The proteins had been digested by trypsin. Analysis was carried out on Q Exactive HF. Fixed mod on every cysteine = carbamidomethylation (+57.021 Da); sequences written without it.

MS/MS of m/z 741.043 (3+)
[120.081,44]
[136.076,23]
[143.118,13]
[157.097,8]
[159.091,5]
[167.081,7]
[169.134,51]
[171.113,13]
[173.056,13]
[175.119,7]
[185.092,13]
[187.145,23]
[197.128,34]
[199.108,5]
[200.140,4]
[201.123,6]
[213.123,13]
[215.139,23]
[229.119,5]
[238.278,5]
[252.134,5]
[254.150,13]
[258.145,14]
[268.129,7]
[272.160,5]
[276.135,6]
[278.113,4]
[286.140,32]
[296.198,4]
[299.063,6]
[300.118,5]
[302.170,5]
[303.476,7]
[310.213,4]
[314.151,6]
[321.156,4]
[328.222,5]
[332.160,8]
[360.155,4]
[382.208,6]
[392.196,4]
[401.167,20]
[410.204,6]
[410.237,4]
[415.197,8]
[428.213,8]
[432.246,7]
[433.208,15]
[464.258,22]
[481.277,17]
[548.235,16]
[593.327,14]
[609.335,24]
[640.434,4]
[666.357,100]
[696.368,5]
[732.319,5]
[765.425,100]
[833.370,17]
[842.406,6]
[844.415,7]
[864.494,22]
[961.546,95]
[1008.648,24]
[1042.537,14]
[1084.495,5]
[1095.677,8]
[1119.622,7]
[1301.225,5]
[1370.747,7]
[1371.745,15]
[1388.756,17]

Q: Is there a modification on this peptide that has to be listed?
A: No reportable modification.

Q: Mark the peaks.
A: 765.425: y7 | 666.357: y6 | 961.546: y9 | 169.134: int(PV-CO) | 120.081: immonium F | 197.128: int(PV) | 286.140: b3 | 609.335: y5 | 136.076: immonium Y | 215.139: int(LT) | 187.145: int(LT-CO) | 864.494: y8 | 401.167: b4 | 833.370: b8 | 1388.756: y14 | 481.277: y9++ | 433.208: int(PSFT) | 258.145: a3 | 185.092: int(PS) | 143.118: int(GL-CO) | 171.113: int(GL) | 254.150: int(GLT-H2O) | 173.056: b2 | 332.160: int(PSF) | 428.213: int(PATGT) | 157.097: int(VG) | 175.119: y1 | 167.081: int(PS-H2O) | 268.129: b3-H2O | 1370.747: y14-H2O | 1119.622: y11 | 201.123: int(LD-CO) | 314.151: int(PSF-H2O) | 229.119: int(LD) | 272.160: int(GLT) | 300.118: int(DPS) | 1084.495: b11-H2O | 199.108: int(TP) | 732.319: b7 | 296.198: int(PVV) | 410.237: int(PVVGG) | 321.156: y2-NH3

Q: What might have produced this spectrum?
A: DGLDPSFTPATGTPVVGGLTYR [confident]

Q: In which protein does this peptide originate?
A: Arginase-1 (ARG1, P05089), residues 234 to 255.